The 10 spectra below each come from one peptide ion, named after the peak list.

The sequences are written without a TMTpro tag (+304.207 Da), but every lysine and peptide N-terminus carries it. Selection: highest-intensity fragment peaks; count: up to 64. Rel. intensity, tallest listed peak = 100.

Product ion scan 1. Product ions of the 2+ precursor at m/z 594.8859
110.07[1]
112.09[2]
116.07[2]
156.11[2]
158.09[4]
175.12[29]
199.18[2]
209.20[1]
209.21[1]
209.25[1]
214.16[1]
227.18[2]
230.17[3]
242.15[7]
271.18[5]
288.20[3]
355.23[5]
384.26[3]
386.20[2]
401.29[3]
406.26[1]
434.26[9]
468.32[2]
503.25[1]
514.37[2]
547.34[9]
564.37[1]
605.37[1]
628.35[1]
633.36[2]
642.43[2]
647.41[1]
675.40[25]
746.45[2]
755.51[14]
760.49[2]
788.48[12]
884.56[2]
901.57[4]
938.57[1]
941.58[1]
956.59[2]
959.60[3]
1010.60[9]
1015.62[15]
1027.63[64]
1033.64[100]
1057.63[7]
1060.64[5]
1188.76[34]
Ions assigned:
175.12 y1
288.20 y2
401.29 y3
514.37 y4
642.43 y5
755.51 y6
434.26 b1
547.34 b2
675.40 b3
788.48 b4
901.57 b5
158.09 y1-NH3
271.18 y2-NH3
384.26 y3-NH3
406.26 a1
647.41 a3
760.49 a4
1188.76 precursor
355.23 internal-IQI
468.32 internal-IQIL
112.09 immonium R-NH3
First choice: EIQILLR
Conf.: 90%
Lower-ranked matches: EIQLLLR 10%
Leucine and isoleucine cannot be told apart here.
Chemical formula: C48[13C]7H98N12[15N]2O14
Order not shown by the fragments: none

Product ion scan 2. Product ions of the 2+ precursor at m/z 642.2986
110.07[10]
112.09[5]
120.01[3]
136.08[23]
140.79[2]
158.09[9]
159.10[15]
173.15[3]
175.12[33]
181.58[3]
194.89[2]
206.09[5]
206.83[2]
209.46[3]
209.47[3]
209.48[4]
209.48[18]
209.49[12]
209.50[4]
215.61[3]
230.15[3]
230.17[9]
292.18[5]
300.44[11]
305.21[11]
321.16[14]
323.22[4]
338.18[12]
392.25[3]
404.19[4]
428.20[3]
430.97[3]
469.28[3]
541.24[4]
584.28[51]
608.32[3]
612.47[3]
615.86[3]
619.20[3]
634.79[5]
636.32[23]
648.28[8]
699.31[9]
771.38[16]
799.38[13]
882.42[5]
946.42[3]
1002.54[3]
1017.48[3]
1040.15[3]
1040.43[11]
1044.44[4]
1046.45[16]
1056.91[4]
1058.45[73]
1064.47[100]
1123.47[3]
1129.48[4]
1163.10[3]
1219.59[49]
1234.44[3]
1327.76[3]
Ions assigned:
175.12 y1
338.18 y2
648.28 y4
392.25 b1
636.32 b3
799.38 b4
946.42 b5
158.09 y1-NH3
321.16 y2-NH3
584.28 y4-CH4SO
699.31 y5-CH4SO
882.42 b5-CH4SO
608.32 a3
771.38 a4
112.09 immonium R-NH3
136.08 immonium Y
305.21 intact tag
First choice: SEDYM(ox)YR
Conf.: 95%
Chemical formula: C49[13C]7H83N11[15N]2O19S
Order not shown by the fragments: E2-D3

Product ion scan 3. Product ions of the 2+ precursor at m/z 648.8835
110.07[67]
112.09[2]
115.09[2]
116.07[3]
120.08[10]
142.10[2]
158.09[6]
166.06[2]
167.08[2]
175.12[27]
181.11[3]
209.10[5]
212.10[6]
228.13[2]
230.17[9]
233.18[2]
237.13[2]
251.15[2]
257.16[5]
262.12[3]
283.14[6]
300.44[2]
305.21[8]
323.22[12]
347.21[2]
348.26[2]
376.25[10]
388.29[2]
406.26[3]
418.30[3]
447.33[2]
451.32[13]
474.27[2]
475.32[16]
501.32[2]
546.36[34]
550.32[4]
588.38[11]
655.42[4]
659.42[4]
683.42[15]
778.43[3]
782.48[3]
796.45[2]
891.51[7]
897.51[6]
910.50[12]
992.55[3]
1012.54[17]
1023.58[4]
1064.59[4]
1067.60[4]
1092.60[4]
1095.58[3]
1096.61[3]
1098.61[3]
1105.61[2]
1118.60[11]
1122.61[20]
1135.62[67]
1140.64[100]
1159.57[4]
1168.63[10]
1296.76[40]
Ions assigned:
175.12 y1
501.32 y5
891.51 y9
406.26 b1
550.32 b3
796.45 b5
910.50 b7
1023.58 b8
158.09 y1-NH3
257.16 y2-NH3
1296.76 precursor
112.09 immonium R-NH3
120.08 immonium F
305.21 intact tag
First choice: TGSVFGGLVR
Conf.: 90%
Chemical formula: C52[13C]7H98N14[15N]2O16
Order not shown by the fragments: G2-S3, V4-F5

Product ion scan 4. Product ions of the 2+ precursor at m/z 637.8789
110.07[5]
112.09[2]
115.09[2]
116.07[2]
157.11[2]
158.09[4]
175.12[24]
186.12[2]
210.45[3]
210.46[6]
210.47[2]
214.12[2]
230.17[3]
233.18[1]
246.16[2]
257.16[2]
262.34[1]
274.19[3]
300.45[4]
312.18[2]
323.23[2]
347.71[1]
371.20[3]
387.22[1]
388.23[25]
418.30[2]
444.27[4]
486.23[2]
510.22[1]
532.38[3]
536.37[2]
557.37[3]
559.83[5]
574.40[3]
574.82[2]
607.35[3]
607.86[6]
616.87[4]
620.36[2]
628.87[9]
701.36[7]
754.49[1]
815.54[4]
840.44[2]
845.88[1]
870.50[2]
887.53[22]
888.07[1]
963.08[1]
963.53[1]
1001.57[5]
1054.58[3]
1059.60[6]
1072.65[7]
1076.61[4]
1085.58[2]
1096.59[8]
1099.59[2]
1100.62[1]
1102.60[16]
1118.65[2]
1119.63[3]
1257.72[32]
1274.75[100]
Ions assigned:
175.12 y1
274.19 y2
388.23 y3
701.36 y6
418.30 b1
574.40 b2
887.53 b5
444.27 b5(2+)
1001.57 b6
157.11 y1-H2O
158.09 y1-NH3
257.16 y2-NH3
371.20 y3-NH3
486.23 y4-NH3
840.44 y7-NH3
557.37 b2-NH3
754.49 b4-H2O
870.50 b5-NH3
628.87 precursor-H2O(2+)
1274.75 precursor
112.09 immonium R-NH3
First choice: LRPTDNVR
Conf.: 95%
Chemical formula: C48[13C]7H96N16[15N]2O16
Order not shown by the fragments: P3-D5

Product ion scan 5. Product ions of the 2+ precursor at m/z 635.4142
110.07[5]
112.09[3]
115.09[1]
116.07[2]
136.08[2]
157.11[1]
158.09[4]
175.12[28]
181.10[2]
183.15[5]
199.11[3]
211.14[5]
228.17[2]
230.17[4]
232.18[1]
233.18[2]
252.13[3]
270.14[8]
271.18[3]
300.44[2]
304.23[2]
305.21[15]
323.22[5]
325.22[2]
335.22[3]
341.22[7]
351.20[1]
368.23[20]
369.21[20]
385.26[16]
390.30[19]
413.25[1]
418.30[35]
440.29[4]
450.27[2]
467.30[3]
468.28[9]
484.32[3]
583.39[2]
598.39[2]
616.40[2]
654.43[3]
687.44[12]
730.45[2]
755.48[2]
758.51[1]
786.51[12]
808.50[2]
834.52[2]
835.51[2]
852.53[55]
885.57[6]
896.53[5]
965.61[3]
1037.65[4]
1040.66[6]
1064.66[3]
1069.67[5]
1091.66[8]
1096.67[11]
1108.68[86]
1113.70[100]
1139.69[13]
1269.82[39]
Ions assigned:
175.12 y1
385.26 y3
484.32 y4
583.39 y5
654.43 y6
755.48 y7
852.53 y8
418.30 b1
616.40 b3
687.44 b4
786.51 b5
885.57 b6
157.11 y1-H2O
158.09 y1-NH3
271.18 y2-NH3
368.23 y3-NH3
467.30 y4-NH3
834.52 y8-H2O
835.51 y8-NH3
598.39 b3-H2O
390.30 a1
758.51 a5
1269.82 precursor
252.13 internal-PTA-H2O
270.14 internal-PTA
369.21 internal-PTAV
468.28 internal-PTAVV
112.09 immonium R-NH3
305.21 intact tag
First choice: LPTAVVPLR
Conf.: 99%
Chemical formula: C53[13C]7H105N13[15N]2O14
Order not shown by the fragments: P7-L8

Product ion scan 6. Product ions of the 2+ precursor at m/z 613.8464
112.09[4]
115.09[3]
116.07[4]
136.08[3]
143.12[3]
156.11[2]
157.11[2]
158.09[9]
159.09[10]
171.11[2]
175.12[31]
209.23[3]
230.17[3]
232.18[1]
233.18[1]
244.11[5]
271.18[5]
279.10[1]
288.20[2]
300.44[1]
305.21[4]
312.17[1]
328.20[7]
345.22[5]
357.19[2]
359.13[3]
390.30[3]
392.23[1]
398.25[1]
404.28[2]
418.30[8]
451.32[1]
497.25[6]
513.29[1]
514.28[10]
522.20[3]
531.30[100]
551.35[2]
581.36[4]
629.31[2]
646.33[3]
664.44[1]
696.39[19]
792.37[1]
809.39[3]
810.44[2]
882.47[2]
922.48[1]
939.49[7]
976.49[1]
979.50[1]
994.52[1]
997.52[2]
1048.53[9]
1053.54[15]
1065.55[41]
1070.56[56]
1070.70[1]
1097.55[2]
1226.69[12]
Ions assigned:
175.12 y1
288.20 y2
345.22 y3
531.30 y4
646.33 y5
809.39 y6
418.30 b1
581.36 b2
696.39 b3
882.47 b4
939.49 b5
157.11 y1-H2O
158.09 y1-NH3
271.18 y2-NH3
328.20 y3-NH3
513.29 y4-H2O
514.28 y4-NH3
629.31 y5-NH3
792.37 y6-NH3
390.30 a1
1226.69 precursor
143.12 internal-GL-CO
171.11 internal-GL
244.11 internal-WG
279.10 internal-YD
357.19 internal-WGL
359.13 internal-DWG
522.20 internal-YDWG
112.09 immonium R-NH3
136.08 immonium Y
159.09 immonium W
305.21 intact tag
First choice: LYDWGLR
Conf.: 99%
Chemical formula: C52[13C]7H88N12[15N]2O14
Order not shown by the fragments: none

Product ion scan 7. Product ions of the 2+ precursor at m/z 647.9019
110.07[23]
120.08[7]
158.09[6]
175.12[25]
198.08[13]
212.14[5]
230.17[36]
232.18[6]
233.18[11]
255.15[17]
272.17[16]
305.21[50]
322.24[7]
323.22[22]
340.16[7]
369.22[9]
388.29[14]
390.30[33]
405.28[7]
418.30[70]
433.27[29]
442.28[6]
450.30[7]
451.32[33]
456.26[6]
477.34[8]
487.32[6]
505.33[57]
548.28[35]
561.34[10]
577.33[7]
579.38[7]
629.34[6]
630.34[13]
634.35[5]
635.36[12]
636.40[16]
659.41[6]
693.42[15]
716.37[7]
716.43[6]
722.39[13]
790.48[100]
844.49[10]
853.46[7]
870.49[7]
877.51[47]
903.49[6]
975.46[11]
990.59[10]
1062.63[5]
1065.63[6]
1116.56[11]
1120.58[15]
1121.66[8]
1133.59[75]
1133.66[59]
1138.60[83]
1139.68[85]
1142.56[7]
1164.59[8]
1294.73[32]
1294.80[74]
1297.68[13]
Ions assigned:
451.32 y1
579.38 y2
636.40 y3
693.42 y4
790.48 y5
877.51 y6
418.30 b1
505.33 b2
659.41 b4
716.43 b5
844.49 b6
487.32 b2-H2O
390.30 a1
477.34 a2
1294.80 precursor
340.16 internal-PGGQ
305.21 intact tag
First choice: LSPGGQK
Conf.: 99%
Chemical formula: C45[13C]14H101N11[15N]4O16
Order not shown by the fragments: none

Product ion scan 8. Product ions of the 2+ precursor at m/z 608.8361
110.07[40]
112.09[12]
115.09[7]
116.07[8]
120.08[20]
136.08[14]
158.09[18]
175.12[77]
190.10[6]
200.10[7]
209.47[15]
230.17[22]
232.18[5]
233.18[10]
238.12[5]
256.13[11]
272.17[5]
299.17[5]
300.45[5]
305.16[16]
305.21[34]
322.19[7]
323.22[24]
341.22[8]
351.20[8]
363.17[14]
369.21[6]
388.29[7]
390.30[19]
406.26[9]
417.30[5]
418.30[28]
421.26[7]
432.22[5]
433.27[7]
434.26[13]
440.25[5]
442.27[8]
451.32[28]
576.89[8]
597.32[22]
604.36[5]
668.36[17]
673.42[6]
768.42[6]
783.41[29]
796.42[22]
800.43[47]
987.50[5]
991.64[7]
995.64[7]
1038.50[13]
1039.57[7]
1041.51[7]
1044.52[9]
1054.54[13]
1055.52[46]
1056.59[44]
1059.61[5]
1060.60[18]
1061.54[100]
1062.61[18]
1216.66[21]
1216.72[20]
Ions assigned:
175.12 y1
322.19 y2
421.26 y3
783.41 y6
434.26 b1
597.32 b2
668.36 b3
796.42 b4
158.09 y1-NH3
305.16 y2-NH3
406.26 a1
768.42 a4
1216.66 precursor
299.17 internal-AQV
363.17 internal-YAQ
112.09 immonium R-NH3
120.08 immonium F
136.08 immonium Y
305.21 intact tag
First choice: EYAQVFR
Conf.: 99%
Chemical formula: C50[13C]7H86N12[15N]2O15
Order not shown by the fragments: none

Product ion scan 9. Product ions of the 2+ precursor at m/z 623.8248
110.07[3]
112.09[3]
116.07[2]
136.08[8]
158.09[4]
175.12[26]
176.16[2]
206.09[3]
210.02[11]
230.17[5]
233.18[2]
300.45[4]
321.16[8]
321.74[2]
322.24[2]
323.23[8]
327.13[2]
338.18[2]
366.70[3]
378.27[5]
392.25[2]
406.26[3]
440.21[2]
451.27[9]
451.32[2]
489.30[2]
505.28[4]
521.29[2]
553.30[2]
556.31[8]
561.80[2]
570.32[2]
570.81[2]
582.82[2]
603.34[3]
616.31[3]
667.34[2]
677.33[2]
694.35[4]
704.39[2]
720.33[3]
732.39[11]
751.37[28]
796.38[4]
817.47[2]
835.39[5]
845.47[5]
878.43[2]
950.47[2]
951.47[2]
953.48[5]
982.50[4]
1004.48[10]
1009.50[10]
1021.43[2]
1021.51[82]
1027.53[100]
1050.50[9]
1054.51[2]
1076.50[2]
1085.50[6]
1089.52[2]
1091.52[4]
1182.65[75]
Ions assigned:
175.12 y1
338.18 y2
451.27 y3
694.35 y5
406.26 b1
553.30 b2
667.34 b3
796.38 b4
158.09 y1-NH3
321.16 y2-NH3
677.33 y5-NH3
489.30 b2-CH4SO
603.34 b3-CH4SO
732.39 b4-CH4SO
845.47 b5-CH4SO
1054.51 b6-H2O
378.27 a1
112.09 immonium R-NH3
136.08 immonium Y
First choice: TM(ox)NEIYR
Conf.: 99%
Chemical formula: C47[13C]7H88N12[15N]2O17S
Order not shown by the fragments: none

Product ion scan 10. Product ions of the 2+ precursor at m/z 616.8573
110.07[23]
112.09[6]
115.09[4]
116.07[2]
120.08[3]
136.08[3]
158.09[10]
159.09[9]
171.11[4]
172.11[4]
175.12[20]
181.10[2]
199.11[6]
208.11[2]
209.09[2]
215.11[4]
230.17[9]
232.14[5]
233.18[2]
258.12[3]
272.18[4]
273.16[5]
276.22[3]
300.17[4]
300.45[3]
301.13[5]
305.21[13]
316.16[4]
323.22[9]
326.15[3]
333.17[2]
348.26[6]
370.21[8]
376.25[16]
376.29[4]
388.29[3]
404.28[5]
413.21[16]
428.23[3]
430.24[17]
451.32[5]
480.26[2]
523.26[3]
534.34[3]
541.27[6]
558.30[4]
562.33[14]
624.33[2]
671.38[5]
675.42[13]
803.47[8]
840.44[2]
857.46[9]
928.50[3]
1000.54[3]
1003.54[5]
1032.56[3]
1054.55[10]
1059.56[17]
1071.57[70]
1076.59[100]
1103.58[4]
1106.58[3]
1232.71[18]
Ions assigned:
175.12 y1
232.14 y2
430.24 y4
558.30 y5
671.38 y6
857.46 y7
376.25 b1
562.33 b2
675.42 b3
803.47 b4
158.09 y1-NH3
215.11 y2-NH3
316.16 y3-NH3
413.21 y4-NH3
541.27 y5-NH3
840.44 y7-NH3
348.26 a1
534.34 a2
1232.71 precursor
428.23 internal-WLQ
112.09 immonium R-NH3
159.09 immonium W
305.21 intact tag
First choice: AWLQPTGR
Conf.: 99%
Chemical formula: C50[13C]7H90N14[15N]2O14
Order not shown by the fragments: P5-T6

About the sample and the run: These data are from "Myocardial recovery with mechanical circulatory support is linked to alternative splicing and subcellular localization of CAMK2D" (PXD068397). Sample organism: Homo sapiens. Enzymatic digestion was performed using trypsin. Analysis was carried out on Q Exactive HF-X. Processing: isotope clusters collapsed and converted to charge 1; other peaks left as measured.